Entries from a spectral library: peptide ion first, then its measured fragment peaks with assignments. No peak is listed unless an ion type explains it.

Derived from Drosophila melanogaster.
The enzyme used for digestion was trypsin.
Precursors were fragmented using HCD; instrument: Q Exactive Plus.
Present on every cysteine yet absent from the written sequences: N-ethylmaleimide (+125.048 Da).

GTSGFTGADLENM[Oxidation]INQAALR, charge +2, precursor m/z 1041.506
1531.7510, int 100 y14
672.3795, int 80 y6
1175.5856, int 73 y10
1046.5419, int 68 y9
1403.6971, int 61 y12
175.1192, int 60 y1
359.2405, int 57 y3
430.2779, int 55 y4
1632.8031, int 47 y15
1288.6692, int 41 y11
785.4636, int 39 y7
288.2033, int 37 y2
533.2368, int 36 b6-H2O
661.2947, int 33 b8-H2O
1032.4932, int 33 precursor-H2O 2+
432.1886, int 30 b5-H2O
558.3364, int 29 y5
1474.7312, int 28 y13
1467.7592, int 23 y14-CH4SO
816.9038, int 23 y15 2+
932.5051, int 23 y8
422.2043, int 21 a5
1339.7052, int 21 y12-CH4SO
1111.5861, int 19 y10-CH4SO
679.3066, int 17 b8
450.1988, int 16 b5
776.3215, int 16 b9-H2O
1018.4451, int 16 b11-H2O
794.3304, int 16 b9
551.2443, int 15 b6
982.5443, int 15 y9-CH4SO
889.4077, int 14 b10-H2O
1568.8102, int 13 y15-CH4SO
1385.6812, int 13 y12-H2O
590.2569, int 12 b7-H2O
285.1196, int 12 b4-H2O
1009.5078, int 12 precursor-CH4SO 2+
Match probability: 0.99

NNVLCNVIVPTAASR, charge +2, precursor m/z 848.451
602.3267, int 100 y6
814.4793, int 85 y8
328.1619, int 80 b3
229.0935, int 68 b2
1255.6492, int 57 y11
1368.7336, int 52 y12
701.3953, int 44 y7
1027.5911, int 29 y10
913.5487, int 17 y9
882.4138, int 16 b7
175.1194, int 16 y1
865.3869, int 16 b7-NH3
441.2461, int 12 b4
311.1355, int 10 b3-NH3
212.0672, int 8 b2-NH3
978.4664, int 7 b8-NH3
1467.8051, int 7 y13
300.1697, int 6 a3
424.2194, int 6 b4-NH3
766.3190, int 6 b6-NH3
555.2618, int 5 internal NVLC
Match probability: 0.99

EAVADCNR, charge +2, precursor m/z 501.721
72.0816, int 100 immonium V
703.2833, int 90 y5
632.2465, int 51 y4
201.0872, int 42 b2
282.1451, int 31 b3-H2O
517.2189, int 27 y3
802.3516, int 24 y6
173.0924, int 24 a2
183.0766, int 21 b2-H2O
171.1129, int 15 internal AV
143.1181, int 10 internal AV-CO
102.0556, int 9 a1
175.1193, int 9 y1
300.1558, int 8 b3
401.6796, int 7 y6 2+
352.1483, int 7 y5 2+
84.0450, int 6 immonium E-H2O
88.0399, int 5 immonium D
289.1619, int 3 y2
353.1820, int 3 b4-H2O
286.1396, int 3 internal VAD
Match probability: 0.99